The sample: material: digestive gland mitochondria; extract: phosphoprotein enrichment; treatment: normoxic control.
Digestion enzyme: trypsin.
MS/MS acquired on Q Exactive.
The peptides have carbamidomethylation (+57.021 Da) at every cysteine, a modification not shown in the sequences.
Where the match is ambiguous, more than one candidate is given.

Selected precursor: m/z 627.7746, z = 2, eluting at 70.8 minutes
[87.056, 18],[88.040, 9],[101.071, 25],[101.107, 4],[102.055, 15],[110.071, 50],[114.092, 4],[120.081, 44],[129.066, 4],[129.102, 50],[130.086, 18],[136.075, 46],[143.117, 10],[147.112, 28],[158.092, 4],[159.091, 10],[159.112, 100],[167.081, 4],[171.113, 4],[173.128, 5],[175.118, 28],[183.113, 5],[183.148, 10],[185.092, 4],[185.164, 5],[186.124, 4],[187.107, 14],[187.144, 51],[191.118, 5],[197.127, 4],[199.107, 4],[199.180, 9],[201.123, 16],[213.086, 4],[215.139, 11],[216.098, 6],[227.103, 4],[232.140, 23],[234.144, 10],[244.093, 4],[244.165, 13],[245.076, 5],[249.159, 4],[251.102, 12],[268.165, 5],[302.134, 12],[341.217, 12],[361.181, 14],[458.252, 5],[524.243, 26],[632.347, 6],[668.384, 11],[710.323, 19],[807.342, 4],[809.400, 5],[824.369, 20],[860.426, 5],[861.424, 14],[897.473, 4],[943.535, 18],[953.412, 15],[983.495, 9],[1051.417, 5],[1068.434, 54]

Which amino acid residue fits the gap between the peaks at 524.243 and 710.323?
The spacing comes out at 186.080. That corresponds to tryptophan (W), residue mass 186.079.

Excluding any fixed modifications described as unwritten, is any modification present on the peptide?
No modifications to list.

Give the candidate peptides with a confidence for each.
SVDENWYEGR
Match probability: 99%

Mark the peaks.
159.112 -> a2 | 1068.434 -> y8 | 136.075 -> Y immonium | 175.118 -> y1 | 524.243 -> y4 | 232.140 -> y2 | 824.369 -> y6 | 710.323 -> y5 | 87.056 -> N immonium | 953.412 -> y7 | 102.055 -> E immonium | 361.181 -> y3 | 187.107 -> b2 | 302.134 -> b3 | 159.091 -> W immonium | 88.040 -> D immonium | 216.098 -> EN-CO internal | 245.076 -> DE internal | 1051.417 -> y8-NH3 | 158.092 -> y1-NH3 | 807.342 -> y6-NH3 | 244.093 -> EN internal

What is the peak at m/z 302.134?
m/z 302.134 is identified as b3, representing the first 3 residues (SVD), charge 1+.

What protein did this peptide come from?
SORBS1 (MEDL_2437, A0A8S3PW91), residues 1267 to 1276; number of other genes with the same peptide: 1.